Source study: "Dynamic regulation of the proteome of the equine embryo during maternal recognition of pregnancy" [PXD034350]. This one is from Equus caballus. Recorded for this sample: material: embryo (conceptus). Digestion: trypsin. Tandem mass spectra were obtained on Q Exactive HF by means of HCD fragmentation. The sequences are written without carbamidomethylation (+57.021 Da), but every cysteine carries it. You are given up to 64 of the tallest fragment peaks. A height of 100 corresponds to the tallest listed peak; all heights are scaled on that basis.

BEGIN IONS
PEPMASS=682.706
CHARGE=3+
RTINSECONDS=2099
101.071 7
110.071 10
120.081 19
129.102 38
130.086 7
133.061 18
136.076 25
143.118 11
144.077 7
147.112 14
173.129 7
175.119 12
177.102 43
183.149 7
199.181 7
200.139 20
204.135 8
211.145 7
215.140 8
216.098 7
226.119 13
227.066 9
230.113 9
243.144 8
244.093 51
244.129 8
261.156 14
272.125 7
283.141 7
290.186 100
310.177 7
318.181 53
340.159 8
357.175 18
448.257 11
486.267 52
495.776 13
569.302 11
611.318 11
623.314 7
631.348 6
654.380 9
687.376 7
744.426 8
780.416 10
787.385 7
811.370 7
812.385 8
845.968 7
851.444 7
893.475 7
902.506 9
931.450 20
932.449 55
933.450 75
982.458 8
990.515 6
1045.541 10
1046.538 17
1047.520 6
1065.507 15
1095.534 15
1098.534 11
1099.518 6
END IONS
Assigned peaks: 147.11 y1 +K | 261.16 y2 +N | 486.27 y4 +PQ | 851.44 y7 +EHV | 244.09 b2 +DQ | 357.18 b3 +L | 893.48 b15++ | 129.10 y1-H2O | 130.09 y1-NH3 | 243.14 y2-H2O | 244.13 y2-NH3 | 780.42 y13-NH3++ | 227.07 b2-NH3 | 216.10 a2 | 340.16 int(PQN) | 101.07 imm. Q | 110.07 imm. H
Best match: DQLIQNLLKEEHVPQNK
Posterior probability: 90%
Formula: C89H148N26O29
Intensity explained: 27%
Cleavages seen: 6 of 16
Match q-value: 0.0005
Species: Equus caballus
Observed mass: 2045.096 Da
Residues the ladder does not order: D1-Q2, I4-E10, E11-V13, P14-Q15